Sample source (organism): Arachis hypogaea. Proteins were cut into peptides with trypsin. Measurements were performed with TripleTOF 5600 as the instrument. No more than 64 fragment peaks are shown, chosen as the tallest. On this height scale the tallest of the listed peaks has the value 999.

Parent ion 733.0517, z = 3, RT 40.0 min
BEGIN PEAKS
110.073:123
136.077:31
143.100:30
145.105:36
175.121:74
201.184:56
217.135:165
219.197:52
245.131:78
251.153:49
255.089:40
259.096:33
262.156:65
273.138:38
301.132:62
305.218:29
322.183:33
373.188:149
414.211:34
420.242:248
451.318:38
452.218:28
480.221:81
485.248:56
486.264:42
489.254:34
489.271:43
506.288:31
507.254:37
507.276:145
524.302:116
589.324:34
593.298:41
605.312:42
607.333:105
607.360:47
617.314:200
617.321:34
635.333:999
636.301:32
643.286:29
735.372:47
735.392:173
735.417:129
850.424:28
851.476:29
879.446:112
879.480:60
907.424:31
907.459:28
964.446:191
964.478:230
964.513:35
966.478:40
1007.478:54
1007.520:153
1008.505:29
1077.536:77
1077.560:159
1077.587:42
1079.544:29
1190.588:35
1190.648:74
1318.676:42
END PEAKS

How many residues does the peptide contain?
Its length is 16 residues.

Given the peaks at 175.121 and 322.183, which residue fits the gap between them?
Delta = 147.062; match: phenylalanine (F) (residue mass 147.068).

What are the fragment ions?
175.12 (y1), 322.18 (y2), 485.25 (y3), 735.39 (y5), 850.42 (y6), 907.46 (y7), 964.48 (y8), 1077.54 (y9), 1190.65 (y10), 1318.68 (y11), 420.24 (b1), 507.28 (b2), 635.33 (b3), 879.45 (b5), 1007.52 (b6), 489.25 (b2-H2O), 617.32 (b3-H2O), 607.33 (a3), 217.14 (int(PF-CO)), 245.13 (int(PF)), 251.15 (int(LH)), 273.14 (int(HY-CO)), 301.13 (int(HY)), 373.19 (int(QPF)), 110.07 (immonium H), 136.08 (immonium Y)

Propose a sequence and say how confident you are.
(itraq8)-DSQPFQIIGGDLHYFR
Conf.: secure

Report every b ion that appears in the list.
b1, b2, b3, b5 and b6.